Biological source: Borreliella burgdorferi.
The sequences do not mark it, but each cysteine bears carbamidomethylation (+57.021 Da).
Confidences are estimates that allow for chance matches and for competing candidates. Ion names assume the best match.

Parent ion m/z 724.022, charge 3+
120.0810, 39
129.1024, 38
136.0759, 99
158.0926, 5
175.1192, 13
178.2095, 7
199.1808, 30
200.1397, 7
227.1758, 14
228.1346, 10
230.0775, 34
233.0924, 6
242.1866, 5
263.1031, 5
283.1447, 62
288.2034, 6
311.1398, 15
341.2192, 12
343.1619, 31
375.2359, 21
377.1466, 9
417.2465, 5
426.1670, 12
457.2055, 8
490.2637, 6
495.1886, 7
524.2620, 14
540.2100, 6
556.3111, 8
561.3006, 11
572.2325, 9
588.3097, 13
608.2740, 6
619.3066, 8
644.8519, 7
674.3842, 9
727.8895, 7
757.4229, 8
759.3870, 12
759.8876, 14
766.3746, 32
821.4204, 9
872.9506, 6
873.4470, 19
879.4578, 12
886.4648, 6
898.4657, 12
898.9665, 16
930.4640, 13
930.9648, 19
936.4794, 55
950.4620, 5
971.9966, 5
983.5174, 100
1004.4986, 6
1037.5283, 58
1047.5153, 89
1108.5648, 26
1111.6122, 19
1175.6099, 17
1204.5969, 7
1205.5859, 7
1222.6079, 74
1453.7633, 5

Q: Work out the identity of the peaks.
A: 175.1192 [y1 +R]; 288.2034 [y2 +I]; 375.2359 [y3 +S]; 490.2637 [y4 +D]; 561.3006 [y5 +A]; 674.3842 [y6 +L]; 821.4204 [y7 +M[Oxidation]]; 950.4620 [y8 +E]; 1047.5153 [y9 +P]; 524.2620 [y9++]; 1175.6099 [y10 +K]; 588.3097 [y10++]; 644.8519 [y11++ +I]; 759.3870 [y13++ +ND]; 872.9506 [y15++ +NI]; 930.4640 [y16++ +D]; 311.1398 [b2 +YF]; 426.1670 [b3 +D]; 540.2100 [b4 +N]; 158.0926 [y1-NH3]; 757.4229 [y7-CH4SO]; 886.4648 [y8-CH4SO]; 983.5174 [y9-CH4SO]; 1111.6122 [y10-CH4SO]; 556.3111 [y10-CH4SO++]; 1453.7633 [y13-CH4SO]; 898.4657 [y16-CH4SO++]; 283.1447 [a2]; 343.1619 [internal-DNI]; 377.1466 [internal-FDN]; 457.2055 [internal-DNIN]; 120.0810 [imm(F)]; 136.0759 [imm(Y)]; 759.8876 [y13++ 13C]; 898.9665 [y16-CH4SO++ 13C]; 930.9648 [y16++ 13C]

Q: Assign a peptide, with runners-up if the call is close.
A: YFDNINDIKPEM[Oxidation]LADSIR
Conf.: confident
Also possible: none close

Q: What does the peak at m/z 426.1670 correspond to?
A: The ion b3 gives the peak at m/z 426.1670; it corresponds to the first 3 residues (YFD), charge 1+.

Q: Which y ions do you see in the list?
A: y1, y2, y3, y4, y5, y6, y7, y8, y9, y10, y11, y13, y15 and y16.